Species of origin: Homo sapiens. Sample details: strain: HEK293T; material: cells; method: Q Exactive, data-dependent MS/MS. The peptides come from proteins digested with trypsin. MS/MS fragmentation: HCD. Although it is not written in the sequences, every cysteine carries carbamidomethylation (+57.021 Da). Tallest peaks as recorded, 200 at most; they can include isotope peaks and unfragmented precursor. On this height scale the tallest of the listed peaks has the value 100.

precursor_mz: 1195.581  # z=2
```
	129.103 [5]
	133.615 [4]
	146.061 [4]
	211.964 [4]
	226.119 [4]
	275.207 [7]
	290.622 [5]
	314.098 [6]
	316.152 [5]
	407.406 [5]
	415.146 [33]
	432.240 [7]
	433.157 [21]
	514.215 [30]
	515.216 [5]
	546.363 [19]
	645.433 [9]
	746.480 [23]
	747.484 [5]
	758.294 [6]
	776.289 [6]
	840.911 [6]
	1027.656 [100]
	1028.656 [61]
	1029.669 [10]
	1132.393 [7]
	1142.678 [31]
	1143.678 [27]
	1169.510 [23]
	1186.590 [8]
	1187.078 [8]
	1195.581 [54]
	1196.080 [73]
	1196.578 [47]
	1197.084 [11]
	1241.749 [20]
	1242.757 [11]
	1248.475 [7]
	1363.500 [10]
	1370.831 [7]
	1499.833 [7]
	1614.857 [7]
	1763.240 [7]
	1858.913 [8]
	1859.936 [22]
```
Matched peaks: y2 (275.207) | y5 (546.363) | y6 (645.433) | y7 (746.480) | y10 (1027.656) | y11 (1142.678) | y12 (1241.749) | y14 (1499.833) | y15 (1614.857) | y17 (1858.913) | b4 (433.157) | b7 (776.289) | b11 (1248.475) | b12 (1363.500) | y1-H2O (129.103) | b3-H2O (314.098) | b4-H2O (415.146) | b5-H2O (514.215) | b7-H2O (758.294) | p++ (1195.581) | int(TVD) (316.152) | b5-H2O 13C (515.216) | y7 13C (747.484) | y10 13C (1028.656) | y10 13C2 (1029.669) | y11 13C (1143.678) | p++ 13C (1196.080) | p++ 13C2 (1196.578) | p++ 13C3 (1197.084) | y12 13C (1242.757)
ID: DSETVDEDEEVDPALTVGTIKK, probability 0.99
Modifications: none; Intensity explained: 85%; Cleavages seen: 11 of 21; Source protein: Protein RRP5 homolog (PDCD11, Q14690); Protein positions: 1009-1030